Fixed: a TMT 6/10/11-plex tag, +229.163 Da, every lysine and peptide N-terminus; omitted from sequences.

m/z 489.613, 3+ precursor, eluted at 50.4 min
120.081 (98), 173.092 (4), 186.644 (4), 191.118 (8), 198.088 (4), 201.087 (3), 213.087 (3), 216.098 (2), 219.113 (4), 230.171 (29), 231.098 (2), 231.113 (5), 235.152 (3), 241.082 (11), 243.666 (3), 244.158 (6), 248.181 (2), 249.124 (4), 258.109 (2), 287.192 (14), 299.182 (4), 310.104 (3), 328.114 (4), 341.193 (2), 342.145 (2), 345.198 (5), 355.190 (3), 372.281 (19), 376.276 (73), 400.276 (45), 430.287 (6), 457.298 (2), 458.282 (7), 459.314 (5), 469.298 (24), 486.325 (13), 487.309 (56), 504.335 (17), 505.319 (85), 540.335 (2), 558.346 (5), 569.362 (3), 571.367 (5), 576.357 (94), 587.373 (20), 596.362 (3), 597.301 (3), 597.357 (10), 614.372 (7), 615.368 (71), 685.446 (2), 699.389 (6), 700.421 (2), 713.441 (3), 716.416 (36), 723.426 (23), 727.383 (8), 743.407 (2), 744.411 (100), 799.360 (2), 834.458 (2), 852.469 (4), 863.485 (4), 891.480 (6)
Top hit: GISQEFAEK
How sure: 0.99
Elemental formula: C60[13C]8H109N13[15N]2O20 | Monoisotopic mass: 1465.8182 Da | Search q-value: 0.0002 | Order not shown by the fragments: none
Fragment matches: 744.411 -> b5, 120.081 -> F immonium, 576.357 -> y3, 505.319 -> y2, 376.276 -> y1, 615.368 -> b4, 487.309 -> b3, 400.276 -> b2, 716.416 -> a5, 230.171 -> cleaved tag, 469.298 -> b3-H2O, 723.426 -> y4, 587.373 -> a4, 372.281 -> a2, 287.192 -> b1, 597.357 -> b4-H2O, 191.118 -> internal FA-CO, 727.383 -> b5-NH3, 244.158 -> y2-H2O²⁺, 891.480 -> b6, 459.314 -> a3, 558.346 -> y3-H2O, 173.092 -> internal AE-CO, 852.469 -> y5, 219.113 -> internal FA, 863.485 -> a6, 198.088 -> internal SQ-H2O, 201.087 -> internal AE, 216.098 -> internal SQ, 258.109 -> internal QE, 834.458 -> y5-H2O

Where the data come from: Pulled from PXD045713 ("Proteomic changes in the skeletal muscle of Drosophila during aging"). Species: Drosophila melanogaster. The sample: run type: fraction series; strain: w1118; material: thorax (skeletal muscle), male; mixed conditions: age 1 week and 8 weeks; fraction: 13. Proteins were proteolysed with trypsin. Recorded with HCD fragmentation (instrument: Orbitrap Fusion).